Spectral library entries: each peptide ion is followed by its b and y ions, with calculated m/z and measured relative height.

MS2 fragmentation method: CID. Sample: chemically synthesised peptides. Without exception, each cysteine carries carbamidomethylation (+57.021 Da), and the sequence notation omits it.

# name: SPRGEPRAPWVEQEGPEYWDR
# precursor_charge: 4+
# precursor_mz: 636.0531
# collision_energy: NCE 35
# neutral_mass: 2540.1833
# m/z	RA	annotation
284.488	20	b8+++
290.146	50	y2
320.148	30	y4++
390.709	20	b7++
411.888	30	b11+++
426.228	20	b8++
433.196	510	y6++
454.902	130	b12+++
461.706	510	y7++
476.225	230	y3
497.588	130	b13+++
526.228	90	y8++
527.257	70	b5
540.602	590	b14+++
559.609	190	b15+++
567.794	130	b10++
590.257	80	y9++
591.960	30	b16+++
617.328	570	b11++
624.310	10	b6
639.289	40	y4
639.967	20	y15+++
654.778	20	y10++
672.318	50	y16+++
681.849	730	b12++
689.329	180	b18+++
745.879	470	b13++
751.355	40	b19+++
768.331	60	y5
780.411	10	b7
789.698	70	b20+++
810.400	710	b14++
838.911	1000	b15++
865.384	390	y6
922.405	290	y7
951.958	180	b17++
1033.490	60	b18++
1051.448	80	y8
1179.506	20	y9

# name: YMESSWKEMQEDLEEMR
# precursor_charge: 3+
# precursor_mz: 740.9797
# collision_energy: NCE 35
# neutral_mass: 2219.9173
# m/z	RA	annotation
295.111	100	b2
306.159	60	y2
424.154	60	b3
435.202	70	y3
511.186	30	b4
525.232	40	y8++
564.245	190	y4
586.741	20	b9++
590.752	40	y9++
598.218	40	b5
650.770	70	b10++
655.274	20	y10++
677.329	130	y5
715.292	90	b11++
719.321	100	y11++
772.805	60	b12++
784.297	50	b6
792.356	150	y6
812.361	200	y12++
829.347	70	b13++
855.877	170	y13++
893.869	60	b14++
899.393	390	y14++
912.392	20	b7
921.398	130	y7
958.390	80	b15++
963.914	1000	y15++
1023.910	10	b16++
1029.434	60	y16++
1041.435	40	b8
1049.457	60	y8
1172.475	40	b9

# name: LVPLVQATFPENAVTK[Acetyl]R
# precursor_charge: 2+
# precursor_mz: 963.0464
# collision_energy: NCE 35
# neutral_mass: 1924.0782
# m/z	RA	annotation
310.213	20	b3
423.297	20	b4
446.272	50	y3
522.365	30	b5
545.341	20	y4
616.378	20	y5
650.424	30	b6
721.461	60	b7
730.421	70	y6
751.902	10	y13++
822.508	70	b8
856.970	1000	y15++
859.463	20	y7
956.516	380	y8
969.577	20	b9
1103.584	240	y9
1204.632	220	y10
1275.669	140	y11
1380.752	10	b13
1403.728	130	y12
1479.821	30	b14
1502.796	30	y13
1750.974	20	b16

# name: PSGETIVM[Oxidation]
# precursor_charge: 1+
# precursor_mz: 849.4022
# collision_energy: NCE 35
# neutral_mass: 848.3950
# m/z	RA	annotation
265.122	50	y2
371.156	460	b4
378.206	20	y3
472.204	150	b5
479.253	70	y4
585.288	690	b6
665.317	60	y6
684.356	1000	b7
752.349	20	y7

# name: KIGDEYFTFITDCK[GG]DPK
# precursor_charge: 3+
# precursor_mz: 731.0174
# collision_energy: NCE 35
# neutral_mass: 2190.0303
# m/z	RA	annotation
244.166	230	y2
359.193	20	y3
381.184	10	y5++
414.235	30	b4
438.698	10	y6++
477.732	10	b8++
489.221	60	y7++
543.277	20	b5
545.763	40	y8++
551.266	20	b9++
601.330	60	y4
607.808	20	b10++
619.298	40	y9++
658.332	30	b11++
669.822	20	y10++
706.341	50	b6
715.846	20	b12++
743.356	10	y11++
761.361	80	y5
824.887	20	y12++
853.409	60	b7
876.388	230	y6
889.409	20	y13++
916.930	80	b14++
946.922	10	y14++
954.457	80	b8
974.443	750	b15++
975.433	1000	y15++
977.436	290	y7
1022.970	10	b16++
1031.975	130	y16++
1090.520	50	y8
1101.525	150	b9
1214.609	140	b10
1237.588	10	y9
1315.657	30	b11
1338.636	10	y10
1430.684	30	b12